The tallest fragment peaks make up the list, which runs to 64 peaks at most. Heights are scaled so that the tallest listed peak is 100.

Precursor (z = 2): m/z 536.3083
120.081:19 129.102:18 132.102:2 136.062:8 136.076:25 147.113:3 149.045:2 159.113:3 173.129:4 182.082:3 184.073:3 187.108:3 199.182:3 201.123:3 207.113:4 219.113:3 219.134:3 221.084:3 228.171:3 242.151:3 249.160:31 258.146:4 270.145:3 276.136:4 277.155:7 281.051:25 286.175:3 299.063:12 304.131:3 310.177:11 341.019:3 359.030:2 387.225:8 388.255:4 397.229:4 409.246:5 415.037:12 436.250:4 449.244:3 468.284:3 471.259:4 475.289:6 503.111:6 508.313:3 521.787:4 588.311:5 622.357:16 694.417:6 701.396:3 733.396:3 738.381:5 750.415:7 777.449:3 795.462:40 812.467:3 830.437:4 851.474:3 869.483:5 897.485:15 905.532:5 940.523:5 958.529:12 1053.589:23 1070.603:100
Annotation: y1 +Y (182.082), y2 +K (310.177), y3 +V (409.246), y4 +V (508.313), y6 +SV (694.417), y7 +T (795.462), y8 +Y (958.529), b2 +LY (277.155), y7-H2O (777.449), y8-H2O (940.523), y8-NH3^2 (471.259), a2 (249.160), SVV internal (286.175), TSVV internal (387.225), immonium Y (136.076)
Candidate sequences:
  LYTSVVVKY (99%)
Modified residues: none
Chemical formula: C52H82N10O14
Theoretical neutral mass: 1070.6012 Da
Mass error: +0.8 ppm
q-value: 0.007
Precursor neutral mass: 1070.602 Da

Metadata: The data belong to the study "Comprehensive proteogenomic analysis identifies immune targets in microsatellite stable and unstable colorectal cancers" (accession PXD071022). organism=Homo sapiens. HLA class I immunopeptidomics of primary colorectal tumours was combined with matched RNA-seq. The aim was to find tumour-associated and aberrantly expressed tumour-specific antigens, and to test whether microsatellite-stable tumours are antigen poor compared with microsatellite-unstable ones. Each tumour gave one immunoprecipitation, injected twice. Recorded for this sample: material: primary tumor tissue (colon); clinical group: gastrointestinal stromal tumor; extract: HLA class I peptides (W6/32 immunoprecipitation). The peptides were not produced by a protease digestion step. Data acquired on Orbitrap Ascend.